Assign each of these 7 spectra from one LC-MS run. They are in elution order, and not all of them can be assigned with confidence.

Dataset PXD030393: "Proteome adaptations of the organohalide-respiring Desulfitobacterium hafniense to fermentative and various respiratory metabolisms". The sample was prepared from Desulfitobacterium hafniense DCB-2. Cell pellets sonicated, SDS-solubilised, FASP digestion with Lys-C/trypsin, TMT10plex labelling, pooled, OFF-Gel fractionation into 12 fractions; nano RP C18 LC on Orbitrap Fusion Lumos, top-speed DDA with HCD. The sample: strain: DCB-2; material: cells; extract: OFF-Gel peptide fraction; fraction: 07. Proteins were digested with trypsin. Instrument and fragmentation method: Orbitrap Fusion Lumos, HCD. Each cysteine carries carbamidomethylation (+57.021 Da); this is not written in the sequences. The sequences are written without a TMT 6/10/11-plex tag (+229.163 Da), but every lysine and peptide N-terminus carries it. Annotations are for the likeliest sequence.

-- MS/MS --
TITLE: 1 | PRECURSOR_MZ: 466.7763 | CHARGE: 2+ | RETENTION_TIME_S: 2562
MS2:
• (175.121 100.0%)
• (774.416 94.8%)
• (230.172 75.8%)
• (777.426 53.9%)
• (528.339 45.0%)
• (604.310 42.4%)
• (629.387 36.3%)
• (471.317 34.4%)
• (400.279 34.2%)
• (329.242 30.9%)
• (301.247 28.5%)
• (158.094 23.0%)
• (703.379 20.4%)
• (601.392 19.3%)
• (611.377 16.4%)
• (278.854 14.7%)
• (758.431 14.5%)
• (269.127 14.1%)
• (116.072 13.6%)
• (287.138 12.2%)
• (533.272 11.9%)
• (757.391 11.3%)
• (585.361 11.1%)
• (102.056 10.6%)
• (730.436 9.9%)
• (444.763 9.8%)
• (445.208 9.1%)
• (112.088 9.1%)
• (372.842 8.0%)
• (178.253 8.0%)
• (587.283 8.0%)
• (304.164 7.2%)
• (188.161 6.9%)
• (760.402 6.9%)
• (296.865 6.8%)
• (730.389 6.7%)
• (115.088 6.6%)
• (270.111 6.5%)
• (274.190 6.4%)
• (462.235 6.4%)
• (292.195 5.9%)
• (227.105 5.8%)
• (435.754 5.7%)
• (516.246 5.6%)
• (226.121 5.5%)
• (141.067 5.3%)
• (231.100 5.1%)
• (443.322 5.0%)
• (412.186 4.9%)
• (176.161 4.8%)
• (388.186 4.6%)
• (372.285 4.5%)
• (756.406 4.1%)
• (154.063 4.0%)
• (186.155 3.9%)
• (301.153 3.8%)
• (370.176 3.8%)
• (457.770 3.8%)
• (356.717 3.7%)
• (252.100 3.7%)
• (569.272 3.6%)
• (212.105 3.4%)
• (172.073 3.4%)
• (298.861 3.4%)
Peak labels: 175.121 (y1 +R) | 304.164 (y2 +E) | 462.235 (y4 +GT) | 533.272 (y5 +A) | 604.310 (y6 +A) | 329.242 (b1 +V) | 400.279 (b2 +A) | 471.317 (b3 +A) | 528.339 (b4 +G) | 629.387 (b5 +T) | 758.431 (b6 +E) | 158.094 (y1-NH3) | 287.138 (y2-NH3) | 388.186 (y3-NH3) | 445.208 (y4-NH3) | 516.246 (y5-NH3) | 587.283 (y6-NH3) | 611.377 (b5-H2O) | 301.247 (a1) | 372.285 (a2) | 443.322 (a3) | 601.392 (a5) | 730.436 (a6) | 457.770 (parent-H2O++) | 231.100 (TE internal) | 301.153 (AAGT internal) | 102.056 (immonium E) | 112.088 (immonium R-NH3) | 230.172 (intact tag)
Possible peptides:
* VAAGTER, 0.99
PTMs: only the fixed ones
Mass error: +9.7 ppm
Taxon: Desulfitobacterium hafniense

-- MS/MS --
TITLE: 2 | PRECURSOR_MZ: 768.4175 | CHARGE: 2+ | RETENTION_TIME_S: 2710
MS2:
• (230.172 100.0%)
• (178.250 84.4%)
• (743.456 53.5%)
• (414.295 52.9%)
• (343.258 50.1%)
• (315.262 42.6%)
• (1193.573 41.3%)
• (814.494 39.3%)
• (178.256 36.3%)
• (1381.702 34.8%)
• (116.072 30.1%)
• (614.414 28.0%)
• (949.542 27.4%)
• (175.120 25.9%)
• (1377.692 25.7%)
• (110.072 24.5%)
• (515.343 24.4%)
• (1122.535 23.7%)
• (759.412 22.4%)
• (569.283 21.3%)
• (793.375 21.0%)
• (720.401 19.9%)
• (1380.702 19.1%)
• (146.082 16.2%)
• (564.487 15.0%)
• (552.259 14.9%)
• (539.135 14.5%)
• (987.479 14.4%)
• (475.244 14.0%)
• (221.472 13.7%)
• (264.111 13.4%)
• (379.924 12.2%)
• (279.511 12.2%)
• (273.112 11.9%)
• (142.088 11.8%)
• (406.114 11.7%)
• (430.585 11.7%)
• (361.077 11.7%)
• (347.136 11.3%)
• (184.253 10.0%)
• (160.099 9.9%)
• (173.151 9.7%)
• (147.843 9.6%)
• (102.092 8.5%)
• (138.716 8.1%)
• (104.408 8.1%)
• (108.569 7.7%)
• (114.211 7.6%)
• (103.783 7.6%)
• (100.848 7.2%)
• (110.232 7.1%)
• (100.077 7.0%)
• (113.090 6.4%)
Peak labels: 175.120 (y1 +R) | 569.283 (y4 +HQE) | 793.375 (y6 +AH[+15.9949]) | 1122.535 (y9 +TVE) | 1193.573 (y10 +A) | 343.258 (b1 +I) | 414.295 (b2 +A) | 515.343 (b3 +T) | 614.414 (b4 +V) | 743.456 (b5 +E) | 814.494 (b6 +A) | 552.259 (y4-NH3) | 949.542 (b7-H2O) | 315.262 (a1) | 759.412 (parent-H2O++) | 110.072 (immonium H) | 230.172 (intact tag)
Possible peptides:
* IATVEAH[+15.9949]HQER, 0.75

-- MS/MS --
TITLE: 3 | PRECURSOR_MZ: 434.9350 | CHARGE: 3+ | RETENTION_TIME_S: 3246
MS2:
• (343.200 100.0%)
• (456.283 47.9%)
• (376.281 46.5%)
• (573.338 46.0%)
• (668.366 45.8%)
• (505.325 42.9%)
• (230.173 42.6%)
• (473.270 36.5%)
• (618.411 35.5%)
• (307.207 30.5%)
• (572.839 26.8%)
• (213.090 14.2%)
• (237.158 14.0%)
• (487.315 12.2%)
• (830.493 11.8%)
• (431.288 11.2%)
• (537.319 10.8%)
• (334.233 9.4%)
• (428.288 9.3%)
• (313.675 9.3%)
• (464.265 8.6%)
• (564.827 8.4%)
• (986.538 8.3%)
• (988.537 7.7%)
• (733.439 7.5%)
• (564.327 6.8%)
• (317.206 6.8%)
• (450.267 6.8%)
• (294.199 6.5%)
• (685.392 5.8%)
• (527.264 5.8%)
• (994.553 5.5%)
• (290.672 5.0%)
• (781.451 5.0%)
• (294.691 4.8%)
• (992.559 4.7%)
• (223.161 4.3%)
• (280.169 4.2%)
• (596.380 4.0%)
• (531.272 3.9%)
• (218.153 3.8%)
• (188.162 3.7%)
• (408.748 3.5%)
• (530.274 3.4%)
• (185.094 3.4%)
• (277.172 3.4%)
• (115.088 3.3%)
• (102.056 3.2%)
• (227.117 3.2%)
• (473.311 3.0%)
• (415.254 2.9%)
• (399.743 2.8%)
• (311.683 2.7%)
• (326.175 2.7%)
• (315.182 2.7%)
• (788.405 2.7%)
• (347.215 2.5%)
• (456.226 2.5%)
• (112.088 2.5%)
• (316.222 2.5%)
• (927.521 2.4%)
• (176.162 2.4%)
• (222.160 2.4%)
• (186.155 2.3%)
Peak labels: 376.281 (y1 +K) | 505.325 (y2 +E) | 618.411 (y3 +L) | 733.439 (y4 +D) | 830.493 (y5 +P) | 317.206 (b1 +S) | 473.311 (b2 +R) | 237.158 (b2++) | 685.392 (b4 +PD) | 343.200 (b4++) | 399.743 (b5++ +L) | 927.521 (b6 +E) | 464.265 (b6++) | 487.315 (y2-H2O) | 456.283 (b2-NH3) | 277.172 (b3-NH3++) | 668.366 (b4-NH3) | 781.451 (b5-NH3) | 185.094 (PD-CO internal) | 213.090 (PD internal) | 326.175 (PDL internal) | 102.056 (immonium E) | 112.088 (immonium R-NH3) | 230.173 (intact tag)
Possible peptides:
* SRPDLEK, 0.99
PTMs: only the fixed ones
Mass error: +9.4 ppm
Taxon: Desulfitobacterium hafniense

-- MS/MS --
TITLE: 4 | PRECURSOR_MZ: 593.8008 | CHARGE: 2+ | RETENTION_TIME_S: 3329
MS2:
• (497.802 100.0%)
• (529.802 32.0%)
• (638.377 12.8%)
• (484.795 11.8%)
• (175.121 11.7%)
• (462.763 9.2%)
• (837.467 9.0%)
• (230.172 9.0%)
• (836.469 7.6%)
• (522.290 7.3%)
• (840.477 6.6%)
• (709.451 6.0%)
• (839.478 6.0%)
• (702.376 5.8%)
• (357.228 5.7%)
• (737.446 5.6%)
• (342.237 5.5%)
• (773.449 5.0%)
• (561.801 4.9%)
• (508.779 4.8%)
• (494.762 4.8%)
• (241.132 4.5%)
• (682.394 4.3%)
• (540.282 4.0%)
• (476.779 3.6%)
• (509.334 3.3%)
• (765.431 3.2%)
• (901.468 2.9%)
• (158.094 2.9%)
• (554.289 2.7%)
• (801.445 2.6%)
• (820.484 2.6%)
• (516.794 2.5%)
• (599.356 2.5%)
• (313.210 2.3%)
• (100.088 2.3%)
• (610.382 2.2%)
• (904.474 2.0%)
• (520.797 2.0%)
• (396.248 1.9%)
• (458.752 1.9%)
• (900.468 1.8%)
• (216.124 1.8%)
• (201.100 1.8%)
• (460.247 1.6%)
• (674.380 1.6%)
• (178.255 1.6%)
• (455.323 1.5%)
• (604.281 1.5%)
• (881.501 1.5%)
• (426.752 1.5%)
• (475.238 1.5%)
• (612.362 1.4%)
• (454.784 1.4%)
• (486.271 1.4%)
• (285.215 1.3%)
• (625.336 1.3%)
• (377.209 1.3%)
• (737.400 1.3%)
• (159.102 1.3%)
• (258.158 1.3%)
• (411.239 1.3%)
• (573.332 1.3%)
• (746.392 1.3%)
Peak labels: none made
Possible peptides: unidentified

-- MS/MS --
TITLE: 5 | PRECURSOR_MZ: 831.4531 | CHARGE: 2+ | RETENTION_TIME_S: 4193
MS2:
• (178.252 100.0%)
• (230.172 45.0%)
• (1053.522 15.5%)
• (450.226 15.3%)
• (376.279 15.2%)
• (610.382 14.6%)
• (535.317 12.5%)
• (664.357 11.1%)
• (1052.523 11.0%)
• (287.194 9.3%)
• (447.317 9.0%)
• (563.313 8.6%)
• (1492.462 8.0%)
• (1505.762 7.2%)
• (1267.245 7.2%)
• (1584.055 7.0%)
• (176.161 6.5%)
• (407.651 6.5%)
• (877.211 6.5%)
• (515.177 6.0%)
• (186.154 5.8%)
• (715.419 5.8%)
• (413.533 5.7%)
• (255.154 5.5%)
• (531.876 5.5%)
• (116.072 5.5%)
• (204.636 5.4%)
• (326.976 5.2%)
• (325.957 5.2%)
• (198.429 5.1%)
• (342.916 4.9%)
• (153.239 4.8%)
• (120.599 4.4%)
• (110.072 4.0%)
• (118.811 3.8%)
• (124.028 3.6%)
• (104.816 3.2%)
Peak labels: 376.279 (y1 +K) | 447.317 (y2 +A) | 610.382 (y3 +Y) | 287.194 (b1 +G) | 450.226 (b2 +M[+31.9898]) | 563.313 (b3 +I) | 664.357 (b4 +T) | 1052.523 (b8) | 535.317 (a3) | 230.172 (intact tag)
Possible peptides:
* GM[+31.9898]ITATTDYAK, 0.90
PTMs: dioxidation on M2
Mass error: +10.2 ppm
Taxon: Desulfitobacterium hafniense

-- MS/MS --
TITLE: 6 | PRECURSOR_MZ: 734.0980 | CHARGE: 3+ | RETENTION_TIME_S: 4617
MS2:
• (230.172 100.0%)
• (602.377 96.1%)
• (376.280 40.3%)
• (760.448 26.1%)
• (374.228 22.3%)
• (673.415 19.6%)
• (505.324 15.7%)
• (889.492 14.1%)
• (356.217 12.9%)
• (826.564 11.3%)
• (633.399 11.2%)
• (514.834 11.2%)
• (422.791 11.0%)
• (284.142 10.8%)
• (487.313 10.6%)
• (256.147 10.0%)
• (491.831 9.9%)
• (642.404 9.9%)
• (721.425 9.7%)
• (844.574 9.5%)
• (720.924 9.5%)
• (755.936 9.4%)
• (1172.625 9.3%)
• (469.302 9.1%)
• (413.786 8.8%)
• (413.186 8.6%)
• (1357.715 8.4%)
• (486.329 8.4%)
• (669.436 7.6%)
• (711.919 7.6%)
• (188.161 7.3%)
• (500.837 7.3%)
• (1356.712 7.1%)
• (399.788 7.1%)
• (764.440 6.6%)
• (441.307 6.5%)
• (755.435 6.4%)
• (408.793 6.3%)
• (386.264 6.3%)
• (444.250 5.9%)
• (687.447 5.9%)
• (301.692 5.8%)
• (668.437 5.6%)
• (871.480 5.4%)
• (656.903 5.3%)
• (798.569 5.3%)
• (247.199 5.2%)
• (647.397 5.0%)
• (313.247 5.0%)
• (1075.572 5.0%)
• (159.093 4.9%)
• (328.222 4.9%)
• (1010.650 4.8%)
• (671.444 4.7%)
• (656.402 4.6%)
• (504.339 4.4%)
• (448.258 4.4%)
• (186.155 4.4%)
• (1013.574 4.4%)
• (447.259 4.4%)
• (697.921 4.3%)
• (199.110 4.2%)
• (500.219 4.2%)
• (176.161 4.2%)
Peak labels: none made
Possible peptides: not identified

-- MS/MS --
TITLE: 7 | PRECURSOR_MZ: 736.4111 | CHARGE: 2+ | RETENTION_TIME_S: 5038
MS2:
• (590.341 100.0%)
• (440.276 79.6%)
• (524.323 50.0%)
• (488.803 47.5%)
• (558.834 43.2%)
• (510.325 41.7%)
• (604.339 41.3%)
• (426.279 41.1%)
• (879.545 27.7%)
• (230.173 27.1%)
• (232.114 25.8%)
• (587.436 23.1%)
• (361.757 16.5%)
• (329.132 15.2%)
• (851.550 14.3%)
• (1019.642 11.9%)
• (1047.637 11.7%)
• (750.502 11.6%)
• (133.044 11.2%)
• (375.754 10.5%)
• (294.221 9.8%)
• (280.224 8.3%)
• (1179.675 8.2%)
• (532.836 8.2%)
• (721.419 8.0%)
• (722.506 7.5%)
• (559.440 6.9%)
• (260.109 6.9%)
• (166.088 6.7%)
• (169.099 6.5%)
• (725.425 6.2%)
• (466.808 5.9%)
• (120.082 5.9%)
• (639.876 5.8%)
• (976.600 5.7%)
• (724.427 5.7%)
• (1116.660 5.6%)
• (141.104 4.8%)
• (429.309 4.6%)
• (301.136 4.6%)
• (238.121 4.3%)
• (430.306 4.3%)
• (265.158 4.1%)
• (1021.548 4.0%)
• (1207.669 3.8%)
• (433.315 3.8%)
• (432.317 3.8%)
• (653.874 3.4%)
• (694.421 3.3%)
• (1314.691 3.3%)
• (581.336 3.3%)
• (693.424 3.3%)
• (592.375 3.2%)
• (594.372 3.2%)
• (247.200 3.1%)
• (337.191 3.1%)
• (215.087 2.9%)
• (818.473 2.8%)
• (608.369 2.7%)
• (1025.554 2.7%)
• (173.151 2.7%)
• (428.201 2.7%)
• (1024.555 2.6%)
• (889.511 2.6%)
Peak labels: 166.088 (y1 +F) | 265.158 (y2 +V) | 587.436 (b1 +K) | 750.502 (b2 +Y) | 879.545 (b3 +E) | 976.600 (b4 +P) | 488.803 (b4++) | 1047.637 (b5 +A) | 524.323 (b5++) | 1207.669 (b6 +C) | 604.339 (b6++) | 653.874 (b7++ +V) | 559.440 (a1) | 722.506 (a2) | 851.550 (a3) | 1019.642 (a5) | 1179.675 (a6) | 329.132 (PAC internal) | 428.201 (PACV internal) | 120.082 (immonium F) | 133.044 (immonium C(cam)) | 230.173 (intact tag)
Possible peptides:
* KYEPACVF, 0.99
PTMs: only the fixed ones
Mass error: +8.8 ppm
Taxon: Desulfitobacterium hafniense